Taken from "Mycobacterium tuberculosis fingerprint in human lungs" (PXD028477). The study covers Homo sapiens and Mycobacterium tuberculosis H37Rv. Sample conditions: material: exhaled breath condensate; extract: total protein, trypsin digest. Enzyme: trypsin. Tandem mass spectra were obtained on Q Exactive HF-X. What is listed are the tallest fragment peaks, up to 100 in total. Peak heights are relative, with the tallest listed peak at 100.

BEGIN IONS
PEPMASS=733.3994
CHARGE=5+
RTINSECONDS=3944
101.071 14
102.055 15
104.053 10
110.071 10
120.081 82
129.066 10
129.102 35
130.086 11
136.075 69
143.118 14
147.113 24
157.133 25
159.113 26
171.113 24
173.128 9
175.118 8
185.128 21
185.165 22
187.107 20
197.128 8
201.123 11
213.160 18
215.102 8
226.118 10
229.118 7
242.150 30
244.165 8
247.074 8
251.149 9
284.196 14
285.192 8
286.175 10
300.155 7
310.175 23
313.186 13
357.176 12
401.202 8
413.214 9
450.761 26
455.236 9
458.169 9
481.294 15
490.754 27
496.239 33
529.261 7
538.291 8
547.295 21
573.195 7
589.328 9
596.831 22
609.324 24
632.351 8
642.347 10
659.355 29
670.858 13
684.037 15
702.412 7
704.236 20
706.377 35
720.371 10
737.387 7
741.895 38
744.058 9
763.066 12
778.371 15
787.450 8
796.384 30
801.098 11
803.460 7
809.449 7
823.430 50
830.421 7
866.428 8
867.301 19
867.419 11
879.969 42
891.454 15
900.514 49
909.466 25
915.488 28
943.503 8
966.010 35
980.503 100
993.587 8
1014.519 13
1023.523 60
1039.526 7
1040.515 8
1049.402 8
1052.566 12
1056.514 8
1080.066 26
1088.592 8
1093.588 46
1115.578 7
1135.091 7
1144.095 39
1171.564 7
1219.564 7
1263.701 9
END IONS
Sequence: LHLETDSLALVALGALDTALYAAGSK[Carbamidomethyl]SHKPLNMGK
Certainty: 0.55
Other possibilities: LHLETDSLALVALGALDTALYAAGSKSH[Carbamidomethyl]KPLNMGK, probability 0.15; none of these, probability 0.30
Same sequence; the site is what is uncertain.
Fragment assignments for the leading candidate:
  101.071 internal GA-CO
  102.055 imm. E
  104.053 imm. M
  110.071 imm. H
  129.066 internal GA
  129.102 y1-H2O
  130.086 y1-NH3
  136.075 imm. Y
  143.118 internal VA-CO
  147.113 y1
  157.133 internal LA-CO
  171.113 internal VA
  173.128 internal SL-CO
  185.128 internal LA
  185.165 internal LV-CO
  187.107 y2-NH3
  201.123 internal SL
  213.160 internal LV
  229.118 internal LD
  242.150 internal ALG
  251.149 b2
  284.196 internal ALV
  286.175 internal TAL
  300.155 internal ALD
  313.186 internal ALGA
  357.176 internal GALD
  401.202 internal ALDT
  455.236 b8^2
  490.754 b9^2
  538.291 b10-H2O^2
  547.295 b10^2
  596.831 b11^2
  632.351 b12^2
  642.347 y11^2
  659.355 y6
  670.858 y12^2
  706.377 y13^2
  741.895 y14^2
  744.058 y21^3
  763.066 y22^3
  778.371 b7-H2O
  787.450 y7
  796.384 b7
  823.430 y15^2
  879.969 y16^2
  891.454 b8-H2O
  909.466 b8
  915.488 y17^2
  966.010 y18^2
  980.503 b9
  1014.519 y19-H2O^2
  1023.523 y19^2
  1080.066 y20^2
  1093.588 b10
  1115.578 y21^2
  1135.091 y22-H2O^2
  1144.095 y22^2
  1263.701 b12